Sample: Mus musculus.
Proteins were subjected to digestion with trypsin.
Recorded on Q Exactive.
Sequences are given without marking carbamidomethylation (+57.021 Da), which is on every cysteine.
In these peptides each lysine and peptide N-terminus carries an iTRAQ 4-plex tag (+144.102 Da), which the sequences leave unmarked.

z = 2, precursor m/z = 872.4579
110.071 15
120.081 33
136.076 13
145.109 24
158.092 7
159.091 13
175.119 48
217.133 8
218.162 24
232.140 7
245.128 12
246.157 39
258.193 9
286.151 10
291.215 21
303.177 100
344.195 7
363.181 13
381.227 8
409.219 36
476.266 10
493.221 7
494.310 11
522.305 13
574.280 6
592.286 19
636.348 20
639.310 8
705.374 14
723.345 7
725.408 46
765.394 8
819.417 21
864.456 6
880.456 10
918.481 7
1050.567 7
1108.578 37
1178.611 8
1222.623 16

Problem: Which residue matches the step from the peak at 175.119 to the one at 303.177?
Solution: Peak-to-peak difference 128.058; matches glutamine (Q), residue mass 128.059.

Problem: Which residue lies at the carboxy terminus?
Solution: Arginine [R].

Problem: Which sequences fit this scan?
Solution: TYINPFVSFIDQR
Confidence in the match: 99%

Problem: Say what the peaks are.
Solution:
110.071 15 n/a
120.081 33 immonium F
136.076 13 immonium Y
145.109 24 intact tag
158.092 7 y1-NH3
159.091 13 n/a
175.119 48 y1
217.133 8 PF-CO internal
218.162 24 a1
232.140 7 n/a
245.128 12 PF internal
246.157 39 b1
258.193 9 n/a
286.151 10 y2-NH3
291.215 21 n/a
303.177 100 y2
344.195 7 PFV internal
363.181 13 n/a
381.227 8 a2
409.219 36 b2
476.266 10 n/a
493.221 7 n/a
494.310 11 a3
522.305 13 b3
574.280 6 n/a
592.286 19 n/a
636.348 20 b4
639.310 8 n/a
705.374 14 n/a
723.345 7 n/a
725.408 46 n/a
765.394 8 y6
819.417 21 n/a
864.456 6 y7
880.456 10 n/a
918.481 7 n/a
1050.567 7 n/a
1108.578 37 y9
1178.611 8 n/a
1222.623 16 y10

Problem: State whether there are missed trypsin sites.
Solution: It has none.

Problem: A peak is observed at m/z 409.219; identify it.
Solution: That peak, m/z 409.219, is b2: the first 2 residues (TY), charge 1+.